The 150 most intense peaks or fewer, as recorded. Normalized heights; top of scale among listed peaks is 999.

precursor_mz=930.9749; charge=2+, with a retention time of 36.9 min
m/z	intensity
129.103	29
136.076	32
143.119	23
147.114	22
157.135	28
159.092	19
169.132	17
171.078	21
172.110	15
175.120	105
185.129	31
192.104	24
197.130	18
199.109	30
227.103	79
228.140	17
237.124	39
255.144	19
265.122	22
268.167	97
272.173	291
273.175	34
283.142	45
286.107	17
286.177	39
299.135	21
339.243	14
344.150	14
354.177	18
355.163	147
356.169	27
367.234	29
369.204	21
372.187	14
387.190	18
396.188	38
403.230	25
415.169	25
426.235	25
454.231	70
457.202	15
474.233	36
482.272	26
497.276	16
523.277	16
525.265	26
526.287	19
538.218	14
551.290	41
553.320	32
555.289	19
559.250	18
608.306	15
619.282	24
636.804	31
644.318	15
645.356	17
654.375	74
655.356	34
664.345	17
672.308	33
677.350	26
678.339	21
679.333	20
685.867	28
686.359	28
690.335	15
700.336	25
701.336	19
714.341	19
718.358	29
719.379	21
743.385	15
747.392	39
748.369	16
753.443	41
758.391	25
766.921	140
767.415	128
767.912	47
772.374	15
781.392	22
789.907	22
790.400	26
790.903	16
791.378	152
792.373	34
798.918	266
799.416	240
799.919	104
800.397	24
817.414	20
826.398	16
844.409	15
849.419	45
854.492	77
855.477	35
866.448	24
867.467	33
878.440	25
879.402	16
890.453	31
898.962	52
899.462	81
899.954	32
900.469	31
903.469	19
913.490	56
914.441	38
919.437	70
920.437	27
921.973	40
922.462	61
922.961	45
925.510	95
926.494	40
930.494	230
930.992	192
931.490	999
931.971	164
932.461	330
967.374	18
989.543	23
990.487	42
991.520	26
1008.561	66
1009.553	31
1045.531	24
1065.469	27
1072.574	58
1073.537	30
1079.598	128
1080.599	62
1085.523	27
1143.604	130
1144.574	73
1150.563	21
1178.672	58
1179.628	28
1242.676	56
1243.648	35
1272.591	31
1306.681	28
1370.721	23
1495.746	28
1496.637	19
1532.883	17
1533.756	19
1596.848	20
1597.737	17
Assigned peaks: y1 +R = 175.120; y2 +H[Carbamidomethyl] = 369.204; y4 +AL = 553.320; y5 +T = 654.375; y6 +V = 753.443; y7 +T = 854.492; y8 +A = 925.510; y9 +M[Oxidation] = 1072.574; y10 +A = 1143.604; y11 +V = 1242.676; y12 +Q = 1370.721; y12++ = 685.867; y14 +PE = 1596.848; y14++ = 798.918; y15++ +T = 849.419; b2 +YT = 265.122; b5 +PEQ = 619.282; b6 +V = 718.358; y9-CH4SO = 1008.561; y10-CH4SO = 1079.598; y11-CH4SO = 1178.672; y12-NH3++ = 677.350; y14-CH4SO++ = 766.921; y14-H2O++ = 789.907; y14-NH3++ = 790.400; b6-H2O = 700.336; a2 = 237.124; parent-H2O++ = 921.973; parent-NH3++ = 922.462; int. TAL-H2O = 268.167; int. TAL = 286.177; int. PEQ = 355.163; int. PEQV = 454.231; int. PEQVAM[Oxidation] = 672.308; imm(Y) = 136.076; int. PEQ M+1 = 356.169; b6-H2O M+1 = 701.336; y14-NH3++ M+1 = 790.903; y14++ M+1 = 799.416; y14++ M+2 = 799.919; parent-NH3++ M+1 = 922.961; y10-CH4SO M+1 = 1080.599
Best candidate: YTPEQVAM[Oxidation]ATVTALH[Carbamidomethyl]R (90%)
Modified residues: oxidation on M8 and carbamidomethylation on H15
Molecular formula: C80H129N23O26S
Theoretical neutral mass: 1859.9200 Da
Mass error: +8.2 ppm
Intensity explained: 34%
Bond coverage: 13 of 15
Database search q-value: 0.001
From protein: Fructose-bisphosphate aldolase B (ALDOB, P05062)
Position in protein: 244-259
Taxon: Homo sapiens
Precursor neutral mass: 1859.935 Da

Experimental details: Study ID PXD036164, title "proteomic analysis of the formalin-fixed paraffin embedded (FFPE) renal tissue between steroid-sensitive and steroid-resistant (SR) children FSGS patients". Taxon: Homo sapiens. Conditions of this sample: material: kidney biopsy, formalin-fixed paraffin-embedded; clinical group: focal segmental glomerulosclerosis (children). For digestion, trypsin was used. Which instrument and fragmentation? Q Exactive HF and HCD.